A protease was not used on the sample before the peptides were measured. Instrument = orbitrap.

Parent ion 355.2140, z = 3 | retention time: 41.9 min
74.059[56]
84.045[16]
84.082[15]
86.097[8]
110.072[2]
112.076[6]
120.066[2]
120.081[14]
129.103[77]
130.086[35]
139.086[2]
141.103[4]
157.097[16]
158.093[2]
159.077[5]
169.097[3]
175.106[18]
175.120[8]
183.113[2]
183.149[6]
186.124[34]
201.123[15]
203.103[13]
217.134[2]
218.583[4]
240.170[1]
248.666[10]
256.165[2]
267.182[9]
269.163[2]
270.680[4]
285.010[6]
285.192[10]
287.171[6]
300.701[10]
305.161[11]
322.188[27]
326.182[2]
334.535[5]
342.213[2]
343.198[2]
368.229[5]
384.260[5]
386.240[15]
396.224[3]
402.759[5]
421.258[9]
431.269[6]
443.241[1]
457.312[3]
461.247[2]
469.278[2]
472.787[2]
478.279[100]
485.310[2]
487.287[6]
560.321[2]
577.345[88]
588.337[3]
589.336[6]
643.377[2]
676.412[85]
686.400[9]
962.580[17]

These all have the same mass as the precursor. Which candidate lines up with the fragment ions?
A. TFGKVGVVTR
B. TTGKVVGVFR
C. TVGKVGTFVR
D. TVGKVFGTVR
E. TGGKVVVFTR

The answer is B. The number of matched b and y ions is 2 for A, 12 for B, 8 for C, 5 for D and 3 for E.

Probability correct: 0.99
Peak assignments: 175.120 [y_1]; 322.188 [y_2]; 421.258 [y_3]; 478.279 [y_4]; 577.345 [y_5]; 676.412 [y_6]; 402.759 [y_7++]; 431.269 [y_8++]; 962.580 [y_9]; 203.103 [b_2]; 487.287 [b_5]; 643.377 [b_7]; 158.093 [y_1-NH3]; 305.161 [y_2-NH3]; 461.247 [y_4-NH3]; 560.321 [y_5-NH3]; 472.787 [y_9-H2O++]; 469.278 [b_5-H2O]; 74.059 [a_1]; 175.106 [a_2]; 129.103 [internal VG-CO]; 157.097 [internal VG]; 159.077 [internal TG]; 186.124 [internal GK]; 256.165 [internal VVG]; 269.163 [internal TGK-H2O]; 285.192 [internal GKV]; 287.171 [internal TGK]; 384.260 [internal GKVV]; 386.240 [internal TGKV]; 84.082 [imm K-NH3]; 120.081 [imm F]